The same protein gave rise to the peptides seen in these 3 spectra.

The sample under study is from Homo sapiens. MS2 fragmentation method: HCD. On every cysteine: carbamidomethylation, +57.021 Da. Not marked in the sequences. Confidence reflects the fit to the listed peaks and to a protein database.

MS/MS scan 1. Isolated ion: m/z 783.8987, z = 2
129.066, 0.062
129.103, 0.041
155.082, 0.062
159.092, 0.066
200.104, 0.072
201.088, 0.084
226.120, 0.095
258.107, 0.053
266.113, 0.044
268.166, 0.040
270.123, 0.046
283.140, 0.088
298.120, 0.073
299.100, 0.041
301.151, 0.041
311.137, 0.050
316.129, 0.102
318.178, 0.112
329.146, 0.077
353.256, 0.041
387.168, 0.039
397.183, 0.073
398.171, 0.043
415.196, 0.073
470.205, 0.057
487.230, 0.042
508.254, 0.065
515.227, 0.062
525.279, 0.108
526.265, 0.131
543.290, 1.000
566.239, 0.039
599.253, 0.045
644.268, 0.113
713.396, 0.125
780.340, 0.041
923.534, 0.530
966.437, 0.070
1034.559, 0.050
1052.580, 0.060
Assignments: y3 at 318.18; y5 at 543.29; y7 at 713.40; y9 at 923.53; y10 at 1052.58; b2 at 129.07; b3 at 200.10; b4 at 329.15; b5 at 515.23; b6 at 644.27; y1-18 at 129.10; y3-17 at 301.15; y5-17 at 526.27; y10-18 at 1034.56; b4-18 at 311.14; a5 at 487.23; internal AE at 201.09; internal PQ at 226.12; internal GAE at 258.11; internal PLG at 268.17; internal PQG at 283.14; internal EW-18 at 298.12; internal EW at 316.13; internal AEW at 387.17; internal PQGN at 397.18; W immonium at 159.09
Top hit: AGAEWEPLGIPQGNK
Est. probability: 99%

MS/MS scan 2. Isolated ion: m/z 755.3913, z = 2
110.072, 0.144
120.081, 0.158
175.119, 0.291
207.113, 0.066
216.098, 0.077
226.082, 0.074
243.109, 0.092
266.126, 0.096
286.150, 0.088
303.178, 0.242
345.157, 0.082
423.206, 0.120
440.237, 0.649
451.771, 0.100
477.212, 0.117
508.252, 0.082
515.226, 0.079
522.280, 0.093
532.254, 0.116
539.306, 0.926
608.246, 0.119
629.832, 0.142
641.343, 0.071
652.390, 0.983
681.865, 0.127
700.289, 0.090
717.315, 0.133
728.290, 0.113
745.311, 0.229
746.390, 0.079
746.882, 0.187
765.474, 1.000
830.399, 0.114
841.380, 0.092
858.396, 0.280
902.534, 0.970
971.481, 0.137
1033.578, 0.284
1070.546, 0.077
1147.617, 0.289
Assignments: y1 at 175.12; y2 at 303.18; y3 at 440.24; y4 at 539.31; y5 at 652.39; y6 at 765.47; y7 at 902.53; y7^2+ at 451.77; y8 at 1033.58; y9 at 1147.62; y11^2+ at 681.87; b4 at 477.21; b5 at 608.25; b6 at 745.31; b7 at 858.40; b8 at 971.48; b9 at 1070.55; y2-17 at 286.15; y4-17 at 522.28; y10-17^2+ at 629.83; b3-18 at 345.16; b6-17 at 728.29; a2 at 207.11; a6 at 717.32; a7 at 830.40; precursor-18^2+ at 746.39; precursor-17^2+ at 746.88; internal SQ at 216.10; internal QN at 243.11; internal HQ at 266.13; H immonium at 110.07; F immonium at 120.08
Top hit: FSQNMHLIVHQR
Est. probability: 99%

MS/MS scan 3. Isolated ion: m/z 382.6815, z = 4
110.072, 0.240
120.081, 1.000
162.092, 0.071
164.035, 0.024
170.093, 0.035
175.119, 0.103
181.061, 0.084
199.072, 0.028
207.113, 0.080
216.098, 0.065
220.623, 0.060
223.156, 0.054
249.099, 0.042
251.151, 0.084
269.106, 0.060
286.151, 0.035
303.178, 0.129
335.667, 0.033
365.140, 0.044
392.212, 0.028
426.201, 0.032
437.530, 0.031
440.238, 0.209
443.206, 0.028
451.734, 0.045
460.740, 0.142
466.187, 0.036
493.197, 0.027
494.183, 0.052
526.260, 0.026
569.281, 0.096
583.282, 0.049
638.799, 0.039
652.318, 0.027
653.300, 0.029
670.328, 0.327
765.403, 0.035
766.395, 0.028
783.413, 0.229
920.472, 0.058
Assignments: y1 at 175.12; y2 at 303.18; y3 at 440.24; y3^2+ at 220.62; y4 at 569.28; y5 at 670.33; y5^2+ at 335.67; y6 at 783.41; y6^2+ at 392.21; y7 at 920.47; y7^2+ at 460.74; y8^2+ at 526.26; y9^2+ at 583.28; y2-17 at 286.15; y5-18 at 652.32; y5-17 at 653.30; y6-18 at 765.40; y7-18^2+ at 451.73; y10-17^2+ at 638.80; a2 at 207.11; internal SQ at 216.10; internal HL-28 at 223.16; internal HL at 251.15; internal MH at 269.11; H immonium at 110.07; F immonium at 120.08
Top hit: FSQNMHLTEHQR
Est. probability: 90%

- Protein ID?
  Endothelial zinc finger protein induced by tumor necrosis factor alpha (ZNF71, Q9NQZ8).

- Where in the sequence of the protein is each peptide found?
  AGAEWEPLGIPQGNK (52-66), FSQNMHLIVHQR (251-262), FSQNMHLTEHQR (279-290).

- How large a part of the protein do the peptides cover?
  Of the 489 residues in the protein, the peptides cover 39, or 8%.